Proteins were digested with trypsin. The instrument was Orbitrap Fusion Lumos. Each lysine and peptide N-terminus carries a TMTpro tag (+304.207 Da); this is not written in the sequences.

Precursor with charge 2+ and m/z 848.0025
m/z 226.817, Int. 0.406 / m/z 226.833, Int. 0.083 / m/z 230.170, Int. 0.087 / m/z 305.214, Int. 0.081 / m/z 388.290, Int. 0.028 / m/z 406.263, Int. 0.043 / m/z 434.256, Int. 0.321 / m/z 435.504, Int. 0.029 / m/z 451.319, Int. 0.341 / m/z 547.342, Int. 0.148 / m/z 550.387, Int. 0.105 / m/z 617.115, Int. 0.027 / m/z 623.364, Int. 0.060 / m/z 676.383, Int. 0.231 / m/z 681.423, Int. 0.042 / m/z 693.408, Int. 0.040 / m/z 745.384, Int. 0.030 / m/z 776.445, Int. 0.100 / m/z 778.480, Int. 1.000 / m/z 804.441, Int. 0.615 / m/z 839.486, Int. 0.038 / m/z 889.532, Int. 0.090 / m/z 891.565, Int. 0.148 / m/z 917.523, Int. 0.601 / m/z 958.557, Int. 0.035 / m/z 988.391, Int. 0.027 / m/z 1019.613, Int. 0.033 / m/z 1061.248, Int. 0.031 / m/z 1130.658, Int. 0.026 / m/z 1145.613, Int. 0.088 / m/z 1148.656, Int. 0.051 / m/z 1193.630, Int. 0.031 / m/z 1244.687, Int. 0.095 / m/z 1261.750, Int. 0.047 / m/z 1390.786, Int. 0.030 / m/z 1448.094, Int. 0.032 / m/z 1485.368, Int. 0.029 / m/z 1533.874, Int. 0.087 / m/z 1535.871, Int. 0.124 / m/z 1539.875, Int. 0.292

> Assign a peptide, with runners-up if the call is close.
- EIEQLPMVK (firm, 99%)

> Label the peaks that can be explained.
y1 (451.32), y2 (550.39), y3 (681.42), y4 (778.48), y5 (891.57), y6 (1019.61), y7 (1148.66), y8 (1261.75), b1 (434.26), b2 (547.34), b3 (676.38), b4 (804.44), b5 (917.52), b7 (1145.61), b8 (1244.69), y7-H2O (1130.66), a1 (406.26), a4 (776.45), a5 (889.53), parent-NH3^2+ (839.49), whole tag (305.21)

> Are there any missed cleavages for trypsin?
No missed cleavages.

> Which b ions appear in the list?
b1, b2, b3, b4, b5, b7 and b8.